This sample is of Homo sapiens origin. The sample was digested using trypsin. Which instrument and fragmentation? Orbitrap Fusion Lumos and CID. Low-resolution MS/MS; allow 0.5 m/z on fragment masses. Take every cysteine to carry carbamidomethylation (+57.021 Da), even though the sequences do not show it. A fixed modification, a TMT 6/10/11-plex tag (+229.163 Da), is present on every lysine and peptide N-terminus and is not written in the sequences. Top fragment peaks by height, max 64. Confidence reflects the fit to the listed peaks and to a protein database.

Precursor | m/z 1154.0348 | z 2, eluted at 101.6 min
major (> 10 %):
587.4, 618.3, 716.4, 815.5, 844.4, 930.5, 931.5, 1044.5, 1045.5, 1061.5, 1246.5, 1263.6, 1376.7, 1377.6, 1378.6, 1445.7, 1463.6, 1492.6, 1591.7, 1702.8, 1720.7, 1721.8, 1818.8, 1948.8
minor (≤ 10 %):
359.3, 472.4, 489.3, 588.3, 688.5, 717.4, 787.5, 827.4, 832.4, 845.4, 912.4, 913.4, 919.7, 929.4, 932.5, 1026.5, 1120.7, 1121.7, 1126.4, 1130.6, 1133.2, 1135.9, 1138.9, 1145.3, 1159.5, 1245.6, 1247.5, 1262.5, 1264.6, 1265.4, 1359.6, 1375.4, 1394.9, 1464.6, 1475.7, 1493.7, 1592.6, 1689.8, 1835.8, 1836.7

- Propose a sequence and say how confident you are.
  ELDEVDMSDLSPEEQWR, probability 0.99

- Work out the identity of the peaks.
  - y3, 489.3
- y4, 618.3
- y6, 844.4
- y7, 931.5
- y8, 1044.5
- y9, 1159.5
- y10, 1246.5
- y11, 1377.6
- y12, 1492.6
- y13, 1591.7
- y14, 1720.7
- y15, 1835.8
- y16, 1948.8
- b1, 359.3
- b2, 472.4
- b3, 587.4
- b4, 716.4
- b5, 815.5
- b6, 930.5
- b7, 1061.5
- b9, 1263.6
- b10, 1376.7
- b11, 1463.6
- b13, 1689.8
- b14, 1818.8
- y6-NH3, 827.4
- y8-H2O, 1026.5
- y11-H2O, 1359.6
- y12-NH3, 1475.7
- y14-H2O, 1702.8
- b6-H2O, 912.4
- b8-H2O, 1130.6
- b9-H2O, 1245.6
- b11-H2O, 1445.7
- a4, 688.5
- b3 iso1, 588.3
- b4 iso1, 717.4
- y6 iso1, 845.4
- y7 iso1, 932.5
- y8 iso1, 1045.5
- y10 iso1, 1247.5
- b9 iso1, 1264.6
- y11 iso1, 1378.6
- b11 iso1, 1464.6
- y12 iso1, 1493.7
- y13 iso1, 1592.6
- y14 iso1, 1721.8
- y15 iso1, 1836.7

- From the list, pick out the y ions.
  y3, y4, y6, y7, y8, y9, y10, y11, y12, y13, y14, y15 and y16.